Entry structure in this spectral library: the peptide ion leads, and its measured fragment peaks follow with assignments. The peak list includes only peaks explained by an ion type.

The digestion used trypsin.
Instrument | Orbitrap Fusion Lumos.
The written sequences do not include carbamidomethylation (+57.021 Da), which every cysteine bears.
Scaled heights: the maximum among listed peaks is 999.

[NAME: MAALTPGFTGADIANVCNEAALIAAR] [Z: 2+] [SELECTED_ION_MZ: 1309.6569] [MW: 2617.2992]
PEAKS
1829.889=642(y18) 1728.867=913(y17) 1600.794=510(y15) 1485.782=604(y14)
1372.693=999(y13) 1301.664=332(y12) 1187.614=175(y11) 1088.540=448(y10)
685.438=175(y7) 430.280=153(y4) 357.176=414(internal-GADI) 317.192=212(y3)
302.151=123(internal-PGF) 274.122=437(b3) 203.084=175(b2) 175.119=451(y1)
Posterior probability: 99%

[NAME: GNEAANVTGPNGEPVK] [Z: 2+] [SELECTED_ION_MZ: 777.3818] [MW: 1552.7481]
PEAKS
1182.614=283(y12) 1111.575=291(y11) 997.523=288(y10) 898.459=999(y9)
797.415=634(y8) 740.393=316(y7) 540.205=46(b6-NH3) 529.299=145(y5)
454.266=84(y4-H2O) 398.165=163(internal-PNGE) 372.149=75(b4) 355.121=141(b4-NH3)
343.234=694(y3) 301.113=329(b3) 284.087=177(b3-NH3) 244.092=56(internal-NE)
212.104=63(internal-PN) 201.124=142(internal-VT) 201.086=108(internal-EA) 197.128=61(internal-PV)
173.128=59(internal-VT-CO) 172.071=276(b2) 169.134=57(internal-PV-CO) 155.044=63(b2-NH3)
147.112=166(y1) 130.086=104(y1-NH3)
Posterior probability: 99%

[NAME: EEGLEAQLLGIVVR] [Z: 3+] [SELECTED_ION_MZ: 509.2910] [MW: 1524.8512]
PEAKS
769.531=150(y7) 757.331=65(b7) 656.444=297(y6) 543.355=999(y5)
540.232=58(b5-H2O) 486.339=61(y4) 411.186=61(b4-H2O) 373.257=82(y3)
259.093=40(b2) 175.118=51(y1)
Posterior probability: 99%